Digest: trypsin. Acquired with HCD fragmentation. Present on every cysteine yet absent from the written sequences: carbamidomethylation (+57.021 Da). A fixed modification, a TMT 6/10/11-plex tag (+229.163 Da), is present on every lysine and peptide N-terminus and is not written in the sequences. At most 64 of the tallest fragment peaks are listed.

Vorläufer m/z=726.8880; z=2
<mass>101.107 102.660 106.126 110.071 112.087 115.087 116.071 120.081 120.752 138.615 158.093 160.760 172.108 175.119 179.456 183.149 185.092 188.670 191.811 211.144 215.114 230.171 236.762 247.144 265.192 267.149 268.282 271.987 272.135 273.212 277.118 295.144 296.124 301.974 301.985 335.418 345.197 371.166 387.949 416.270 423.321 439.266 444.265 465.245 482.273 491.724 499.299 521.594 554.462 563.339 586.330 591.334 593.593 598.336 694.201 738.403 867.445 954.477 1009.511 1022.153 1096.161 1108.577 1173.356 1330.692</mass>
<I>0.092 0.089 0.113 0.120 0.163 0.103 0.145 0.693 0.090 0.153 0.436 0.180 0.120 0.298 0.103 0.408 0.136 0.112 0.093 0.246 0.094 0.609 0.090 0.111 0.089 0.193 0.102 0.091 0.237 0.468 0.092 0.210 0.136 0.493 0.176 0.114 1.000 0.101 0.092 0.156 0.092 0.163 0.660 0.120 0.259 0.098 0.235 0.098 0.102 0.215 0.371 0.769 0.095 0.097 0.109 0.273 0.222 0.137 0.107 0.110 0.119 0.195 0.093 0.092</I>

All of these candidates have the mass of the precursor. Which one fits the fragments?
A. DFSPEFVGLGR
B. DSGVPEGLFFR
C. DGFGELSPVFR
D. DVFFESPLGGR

D (DVFFESPLGGR).

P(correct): 99%
Peak assignments:
112.087,Imm-R-NH3
120.081,Imm-F
158.093,y(1)-NH3
175.119,y(1)
183.149,internal PL-CO
185.092,internal SP
211.144,internal PL
215.114,y(2)-NH3
230.171,cleaved tag
247.144,internal VF
267.149,internal FF-CO
272.135,y(3)-NH3
277.118,internal FE
295.144,internal FF
345.197,b(1)
416.270,a(2)
444.265,b(2)
482.273,y(5)-NH3
499.299,y(5)
563.339,a(3)
586.330,y(6)
591.334,b(3)
738.403,b(4)
867.445,b(5)
954.477,b(6)
1009.511,y(9)
1108.577,y(10)